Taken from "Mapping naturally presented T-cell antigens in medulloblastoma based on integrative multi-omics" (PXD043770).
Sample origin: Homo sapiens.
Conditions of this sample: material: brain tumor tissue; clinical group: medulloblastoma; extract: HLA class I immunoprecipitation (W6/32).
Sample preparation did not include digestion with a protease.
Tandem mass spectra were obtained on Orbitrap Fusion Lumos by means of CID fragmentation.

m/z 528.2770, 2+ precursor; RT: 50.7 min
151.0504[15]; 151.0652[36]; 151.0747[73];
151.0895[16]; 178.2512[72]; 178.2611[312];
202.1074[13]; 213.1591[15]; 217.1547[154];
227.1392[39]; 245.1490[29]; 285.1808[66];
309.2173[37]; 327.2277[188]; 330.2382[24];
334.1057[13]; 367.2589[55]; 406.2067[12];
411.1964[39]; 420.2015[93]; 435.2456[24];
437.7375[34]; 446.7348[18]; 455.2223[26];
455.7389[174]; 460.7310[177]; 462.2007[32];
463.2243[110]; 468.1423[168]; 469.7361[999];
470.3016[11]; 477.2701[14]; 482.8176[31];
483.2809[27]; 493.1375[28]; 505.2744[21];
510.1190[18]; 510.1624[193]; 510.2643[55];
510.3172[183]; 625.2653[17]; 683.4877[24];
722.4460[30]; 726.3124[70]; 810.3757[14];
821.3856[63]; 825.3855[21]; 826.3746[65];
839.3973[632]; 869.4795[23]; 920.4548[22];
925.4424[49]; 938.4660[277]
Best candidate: DAM(ox)KYTIVV
Confidence in the match: 99%
Competing matches: none found
Mods: oxidation on M3
Elemental formula: C47H78N10O15S
Theoretical neutral mass: 1054.5369 Da
Precursor mass error: +2.4 ppm
Intensity explained: 55%
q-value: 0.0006
Species: Homo sapiens
Precursor neutral mass: 1054.539 Da
Order not fixed by the main ion series: D1-A2
Peak identities: 213.1591 internal IV; 217.1547 y2; 330.2382 y3; 334.1057 b3; 411.1964 b7-18^2; 420.2015 b7^2; 435.2456 y7^2; 460.7310 b8-18^2; 462.2007 b4; 469.7361 b8^2; 477.2701 internal YTIV; 625.2653 b5; 722.4460 y6; 726.3124 b6; 821.3856 b7-18; 839.3973 b7; 869.4795 y7; 920.4548 b8-18; 938.4660 b8